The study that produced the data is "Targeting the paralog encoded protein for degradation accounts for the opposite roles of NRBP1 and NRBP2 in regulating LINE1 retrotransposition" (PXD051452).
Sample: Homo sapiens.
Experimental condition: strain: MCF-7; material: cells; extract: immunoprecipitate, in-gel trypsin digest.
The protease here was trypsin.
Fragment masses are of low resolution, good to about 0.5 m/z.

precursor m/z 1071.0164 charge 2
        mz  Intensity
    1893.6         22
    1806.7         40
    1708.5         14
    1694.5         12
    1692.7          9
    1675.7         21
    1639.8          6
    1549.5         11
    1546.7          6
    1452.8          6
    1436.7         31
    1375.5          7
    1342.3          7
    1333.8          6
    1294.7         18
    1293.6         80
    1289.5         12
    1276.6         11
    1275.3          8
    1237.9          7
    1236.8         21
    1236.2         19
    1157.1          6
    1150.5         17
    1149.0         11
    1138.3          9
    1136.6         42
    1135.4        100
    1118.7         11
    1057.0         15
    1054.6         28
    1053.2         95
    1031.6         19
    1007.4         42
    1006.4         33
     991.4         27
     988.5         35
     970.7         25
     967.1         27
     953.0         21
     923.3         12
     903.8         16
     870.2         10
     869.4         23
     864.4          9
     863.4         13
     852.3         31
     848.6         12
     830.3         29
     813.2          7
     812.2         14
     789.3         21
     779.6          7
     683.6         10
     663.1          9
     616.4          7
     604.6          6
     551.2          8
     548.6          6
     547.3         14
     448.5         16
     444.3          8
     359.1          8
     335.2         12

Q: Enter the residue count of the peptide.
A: 22 residues.

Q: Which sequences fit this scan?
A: AASADSTTE[Methyl]GTPADGFTVLSTK (confidence 0.90)

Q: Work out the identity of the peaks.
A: 1135.4 [y11] | 1293.6 [y13] | 1136.6 [y11 13C] | 1806.7 [b19] | 1006.4 [b11] | 852.3 [y8] | 1436.7 [y14] | 830.3 [b9-H2O] | 967.1 [y9] | 1893.6 [b20] | 1675.7 [b18-H2O] | 1294.7 [y13 13C] | 547.3 [y5] | 863.4 [y17^2+] | 1289.5 [b14] | 335.2 [y3] | 1276.6 [y13-NH3]